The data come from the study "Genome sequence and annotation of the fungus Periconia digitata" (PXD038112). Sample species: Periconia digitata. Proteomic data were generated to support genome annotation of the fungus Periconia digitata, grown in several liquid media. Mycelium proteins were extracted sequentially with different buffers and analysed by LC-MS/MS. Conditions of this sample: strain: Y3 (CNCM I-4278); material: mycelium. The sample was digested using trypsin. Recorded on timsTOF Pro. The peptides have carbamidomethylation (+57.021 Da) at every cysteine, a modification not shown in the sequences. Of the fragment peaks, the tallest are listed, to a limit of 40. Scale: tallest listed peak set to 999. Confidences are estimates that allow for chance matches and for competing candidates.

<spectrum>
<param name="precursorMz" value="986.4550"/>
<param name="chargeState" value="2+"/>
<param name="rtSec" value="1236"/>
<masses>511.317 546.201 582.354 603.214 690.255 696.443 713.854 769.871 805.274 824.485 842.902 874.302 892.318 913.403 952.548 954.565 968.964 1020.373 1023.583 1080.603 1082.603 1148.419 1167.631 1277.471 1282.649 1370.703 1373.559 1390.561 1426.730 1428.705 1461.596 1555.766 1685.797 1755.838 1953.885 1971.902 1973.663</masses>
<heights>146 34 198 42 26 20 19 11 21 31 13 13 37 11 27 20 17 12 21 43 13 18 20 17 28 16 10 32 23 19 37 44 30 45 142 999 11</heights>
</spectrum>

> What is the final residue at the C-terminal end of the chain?
K (lysine).

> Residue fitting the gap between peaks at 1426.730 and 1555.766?
A difference of 129.036 is observed; it matches glutamate (E), residue mass 129.043.

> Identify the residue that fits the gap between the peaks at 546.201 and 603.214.
Here the gap is 57.013, a match for glycine (G) with its residue mass of 57.021.

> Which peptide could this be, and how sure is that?
DTAEEGSDSGAQEIAPAPVK
Match confidence: secure, 99%
Lower-ranked matches: none in contention

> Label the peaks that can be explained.
511.317 y5
582.354 y6 +A
824.485 y8 +EI
952.548 y9 +Q
1023.583 y10 +A
1080.603 y11 +G
1167.631 y12 +S
1282.649 y13 +D
1426.730 y15 +GS
713.854 y15++
1555.766 y16 +E
842.902 y17++ +E
1755.838 y18 +A
546.201 b5
603.214 b6 +G
690.255 b7 +S
805.274 b8 +D
892.318 b9 +S
1020.373 b11 +GA
1148.419 b12 +Q
1277.471 b13 +E
1390.561 b14 +I
1461.596 b15 +A
769.871 y16-NH3++
874.302 b9-H2O
1373.559 b14-NH3
1971.902 parent

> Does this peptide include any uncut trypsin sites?
Count: 0.

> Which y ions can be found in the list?
y5, y6, y8, y9, y10, y11, y12, y13, y15, y16, y17 and y18.

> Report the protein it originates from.
Uncharacterized protein (PDIGIT_LOCUS565, A0A9W4XD78), residues 282 to 301.